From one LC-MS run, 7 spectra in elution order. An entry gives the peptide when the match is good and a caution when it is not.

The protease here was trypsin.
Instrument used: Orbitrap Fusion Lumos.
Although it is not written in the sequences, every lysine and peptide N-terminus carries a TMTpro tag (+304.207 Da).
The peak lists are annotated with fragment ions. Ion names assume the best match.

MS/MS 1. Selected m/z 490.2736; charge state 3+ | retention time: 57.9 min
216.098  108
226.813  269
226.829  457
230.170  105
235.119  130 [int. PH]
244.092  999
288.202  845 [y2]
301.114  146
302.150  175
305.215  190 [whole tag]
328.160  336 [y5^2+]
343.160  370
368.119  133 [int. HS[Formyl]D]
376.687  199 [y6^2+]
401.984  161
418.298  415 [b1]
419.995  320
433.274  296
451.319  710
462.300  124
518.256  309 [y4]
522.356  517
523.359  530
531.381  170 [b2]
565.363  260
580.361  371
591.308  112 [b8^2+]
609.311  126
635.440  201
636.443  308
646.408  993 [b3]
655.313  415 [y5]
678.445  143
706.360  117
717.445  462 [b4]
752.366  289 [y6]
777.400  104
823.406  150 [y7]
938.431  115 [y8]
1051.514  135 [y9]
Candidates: {"ILDAPHS[Formyl]DLR": "90%"}

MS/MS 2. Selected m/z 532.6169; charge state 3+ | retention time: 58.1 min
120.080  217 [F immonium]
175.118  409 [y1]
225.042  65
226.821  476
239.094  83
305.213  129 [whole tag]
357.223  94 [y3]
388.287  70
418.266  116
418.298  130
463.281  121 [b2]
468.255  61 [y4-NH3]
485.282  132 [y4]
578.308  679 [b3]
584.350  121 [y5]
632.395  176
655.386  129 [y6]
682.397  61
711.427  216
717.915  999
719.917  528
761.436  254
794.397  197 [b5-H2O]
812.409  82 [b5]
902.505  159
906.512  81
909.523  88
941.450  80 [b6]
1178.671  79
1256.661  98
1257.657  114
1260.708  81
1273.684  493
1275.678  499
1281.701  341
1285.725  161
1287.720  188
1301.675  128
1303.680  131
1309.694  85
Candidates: {"SADFSEAVQT[Dehydrated]VR": "85%"}

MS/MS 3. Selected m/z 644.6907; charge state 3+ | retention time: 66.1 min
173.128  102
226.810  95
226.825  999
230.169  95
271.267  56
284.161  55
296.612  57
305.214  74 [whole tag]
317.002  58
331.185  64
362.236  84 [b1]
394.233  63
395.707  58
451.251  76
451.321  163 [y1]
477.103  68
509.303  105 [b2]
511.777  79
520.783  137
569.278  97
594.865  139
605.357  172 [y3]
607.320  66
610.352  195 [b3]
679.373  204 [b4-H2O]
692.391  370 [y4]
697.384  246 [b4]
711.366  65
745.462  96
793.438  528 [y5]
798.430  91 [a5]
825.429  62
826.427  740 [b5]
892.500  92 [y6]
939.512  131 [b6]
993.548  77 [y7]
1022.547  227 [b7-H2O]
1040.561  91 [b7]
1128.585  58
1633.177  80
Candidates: {"GFTSEITVTSN[Ammonia-loss]GK": "75%"}

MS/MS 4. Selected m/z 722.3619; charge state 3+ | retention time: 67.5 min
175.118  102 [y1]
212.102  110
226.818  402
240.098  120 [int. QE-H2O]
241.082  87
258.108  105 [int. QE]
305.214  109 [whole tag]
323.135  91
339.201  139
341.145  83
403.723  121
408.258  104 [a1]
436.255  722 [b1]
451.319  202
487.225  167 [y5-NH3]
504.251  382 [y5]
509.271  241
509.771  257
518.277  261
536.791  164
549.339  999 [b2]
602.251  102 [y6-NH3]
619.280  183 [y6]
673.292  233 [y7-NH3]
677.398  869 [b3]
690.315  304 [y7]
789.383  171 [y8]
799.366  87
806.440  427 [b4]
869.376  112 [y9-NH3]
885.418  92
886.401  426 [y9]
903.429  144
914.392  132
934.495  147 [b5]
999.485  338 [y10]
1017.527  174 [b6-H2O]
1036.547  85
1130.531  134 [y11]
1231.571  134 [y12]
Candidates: {"MIQEQTMLN[Ammonia-loss]VADNSGAR": "75%"}

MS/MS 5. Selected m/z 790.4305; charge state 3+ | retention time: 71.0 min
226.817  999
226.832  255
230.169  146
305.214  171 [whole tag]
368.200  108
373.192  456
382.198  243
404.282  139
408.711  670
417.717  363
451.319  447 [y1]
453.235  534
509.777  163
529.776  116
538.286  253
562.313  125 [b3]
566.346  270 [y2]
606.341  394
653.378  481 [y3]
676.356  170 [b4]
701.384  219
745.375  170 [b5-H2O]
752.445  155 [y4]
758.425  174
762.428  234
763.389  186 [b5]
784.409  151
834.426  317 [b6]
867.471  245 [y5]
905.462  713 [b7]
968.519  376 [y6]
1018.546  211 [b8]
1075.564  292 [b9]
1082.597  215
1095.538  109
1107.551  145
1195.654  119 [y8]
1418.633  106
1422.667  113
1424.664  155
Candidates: {"ADANSAALGVNLTS[Formyl]VSDK": "90%"}

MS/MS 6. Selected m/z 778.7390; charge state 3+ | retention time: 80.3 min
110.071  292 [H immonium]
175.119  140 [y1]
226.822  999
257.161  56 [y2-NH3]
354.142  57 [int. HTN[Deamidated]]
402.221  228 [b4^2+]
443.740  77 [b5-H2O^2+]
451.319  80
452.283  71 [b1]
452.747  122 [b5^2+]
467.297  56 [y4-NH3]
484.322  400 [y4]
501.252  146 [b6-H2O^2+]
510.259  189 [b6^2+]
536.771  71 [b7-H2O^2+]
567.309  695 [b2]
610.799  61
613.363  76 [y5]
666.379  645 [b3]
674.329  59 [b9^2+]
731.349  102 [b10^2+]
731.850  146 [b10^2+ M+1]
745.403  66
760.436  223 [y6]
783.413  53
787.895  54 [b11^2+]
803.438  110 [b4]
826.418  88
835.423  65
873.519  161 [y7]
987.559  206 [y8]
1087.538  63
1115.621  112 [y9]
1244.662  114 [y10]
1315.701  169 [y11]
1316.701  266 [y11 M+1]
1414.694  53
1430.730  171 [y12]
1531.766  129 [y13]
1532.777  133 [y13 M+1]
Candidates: {"FDVHTN[Deamidated]AEQNLFEPIVR": "99%"}

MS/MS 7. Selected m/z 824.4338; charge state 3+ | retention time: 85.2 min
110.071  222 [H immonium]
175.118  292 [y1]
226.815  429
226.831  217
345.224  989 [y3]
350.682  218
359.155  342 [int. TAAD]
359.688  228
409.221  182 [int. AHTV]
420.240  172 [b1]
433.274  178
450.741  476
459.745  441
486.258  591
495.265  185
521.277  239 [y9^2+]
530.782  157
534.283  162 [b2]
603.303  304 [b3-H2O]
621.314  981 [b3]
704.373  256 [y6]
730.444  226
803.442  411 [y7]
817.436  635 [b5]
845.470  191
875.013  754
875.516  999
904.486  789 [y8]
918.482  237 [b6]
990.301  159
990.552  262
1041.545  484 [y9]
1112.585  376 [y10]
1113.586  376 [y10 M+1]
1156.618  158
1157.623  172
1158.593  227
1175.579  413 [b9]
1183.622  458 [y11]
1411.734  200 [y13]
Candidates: {"DNSPVTAADIAAHTVIMDGLR": "99%"}